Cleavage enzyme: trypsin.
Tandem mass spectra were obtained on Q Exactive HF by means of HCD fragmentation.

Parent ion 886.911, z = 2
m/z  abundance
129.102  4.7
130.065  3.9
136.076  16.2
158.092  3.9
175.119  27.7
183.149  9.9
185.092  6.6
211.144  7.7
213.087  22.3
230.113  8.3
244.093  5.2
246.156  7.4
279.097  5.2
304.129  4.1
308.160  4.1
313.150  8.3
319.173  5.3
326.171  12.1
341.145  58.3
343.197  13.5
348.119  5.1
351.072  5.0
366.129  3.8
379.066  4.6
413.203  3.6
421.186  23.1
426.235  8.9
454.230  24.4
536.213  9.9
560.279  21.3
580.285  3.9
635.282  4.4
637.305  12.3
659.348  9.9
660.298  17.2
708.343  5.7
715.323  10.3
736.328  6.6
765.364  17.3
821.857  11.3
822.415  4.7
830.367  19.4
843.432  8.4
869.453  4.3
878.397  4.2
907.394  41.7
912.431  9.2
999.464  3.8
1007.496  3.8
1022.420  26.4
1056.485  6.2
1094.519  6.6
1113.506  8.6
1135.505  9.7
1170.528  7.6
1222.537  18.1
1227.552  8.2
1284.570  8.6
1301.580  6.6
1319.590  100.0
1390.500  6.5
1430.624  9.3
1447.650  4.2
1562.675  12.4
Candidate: IPDQPSLDGNTVDMDR
Conf.: 0.99
Mods: none
Calculated mass: 1771.8047 Da
Share of listed intensity explained: 69%
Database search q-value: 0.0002
Precursor neutral mass: 1771.807 Da
Residues whose order the peaks leave open: G9-N10, M14-D15
Interpreted peaks: y1 at 175.119; y3 at 421.186; y4 at 536.213; y5 at 635.282; y6 at 736.328; y8 at 907.394; y9 at 1022.420; y10 at 1135.505; y11 at 1222.537; y12 at 1319.590; y12²⁺ at 660.298; y13 at 1447.650; y14 at 1562.675; y15²⁺ at 830.367; b2 at 211.144; b3 at 326.171; b4 at 454.230; y1-NH3 at 158.092; y12-H2O at 1301.580; y13-NH3 at 1430.624; y13-H2O²⁺ at 715.323; y15-NH3²⁺ at 821.857; b3-H2O at 308.160; a2 at 183.149; a4 at 426.235; parent-NH3²⁺ at 878.397; int PS at 185.092; int PD at 213.087; int DQ at 244.093; int QPS at 313.150; int PDQ at 341.145; int PSLD at 413.203